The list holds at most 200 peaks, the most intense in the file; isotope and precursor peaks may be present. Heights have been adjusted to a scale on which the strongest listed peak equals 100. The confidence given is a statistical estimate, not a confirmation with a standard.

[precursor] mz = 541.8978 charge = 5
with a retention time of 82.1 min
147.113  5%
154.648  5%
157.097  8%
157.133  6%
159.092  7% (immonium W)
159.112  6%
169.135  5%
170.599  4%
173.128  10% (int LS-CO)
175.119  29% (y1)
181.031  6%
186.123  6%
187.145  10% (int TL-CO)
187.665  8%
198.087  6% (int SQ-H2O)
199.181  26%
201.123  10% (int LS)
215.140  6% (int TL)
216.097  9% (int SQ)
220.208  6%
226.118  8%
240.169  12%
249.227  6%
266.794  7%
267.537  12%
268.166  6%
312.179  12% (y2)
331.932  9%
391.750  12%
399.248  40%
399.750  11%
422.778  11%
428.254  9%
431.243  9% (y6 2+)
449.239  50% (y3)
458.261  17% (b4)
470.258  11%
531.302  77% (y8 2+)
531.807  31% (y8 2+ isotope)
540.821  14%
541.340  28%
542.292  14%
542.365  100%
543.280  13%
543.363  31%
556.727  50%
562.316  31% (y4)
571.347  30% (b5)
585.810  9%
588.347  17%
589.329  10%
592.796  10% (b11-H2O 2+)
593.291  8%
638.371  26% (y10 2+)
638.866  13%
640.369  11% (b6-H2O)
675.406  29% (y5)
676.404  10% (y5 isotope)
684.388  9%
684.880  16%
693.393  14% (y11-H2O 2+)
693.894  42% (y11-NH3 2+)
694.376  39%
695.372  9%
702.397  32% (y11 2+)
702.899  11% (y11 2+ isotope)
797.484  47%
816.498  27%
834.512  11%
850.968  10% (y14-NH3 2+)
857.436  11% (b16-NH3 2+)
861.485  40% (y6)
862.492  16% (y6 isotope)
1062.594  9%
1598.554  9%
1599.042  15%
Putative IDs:
1) KLSELSNSQQSVQTLSLWLIHHR with an M+1 precursor (prob. 90%)
Molecular formula: C119H194N36O36 | Intensity explained: 45% | Bond coverage: 11 of 22 | Measured neutral mass: 2704.453 Da (M+1 peak) | Order not fixed by the main ion series: K1-E4, S6-V12, T14-L15, S16-L17

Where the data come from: Sample organism: Homo sapiens. The study asks how much of the proteome change seen in cell-cycle-arrested human NB4 myeloid leukemia cells reflects arrest-specific stress rather than normal cell cycle regulation. Cells were arrested in G0/G1 by serum starvation, in S phase by hydroxyurea or in G2 by the CDK1 inhibitor RO-3306, in triplicate. Label-free proteomes were compared with each other and with an earlier elutriation dataset. The sample: strain: NB4; material: cells; medium: RPMI-1640; method: label-free nanoLC-MS/MS, Q Exactive, Top10 HCD. Cleaved with trypsin. Fragmentation | HCD.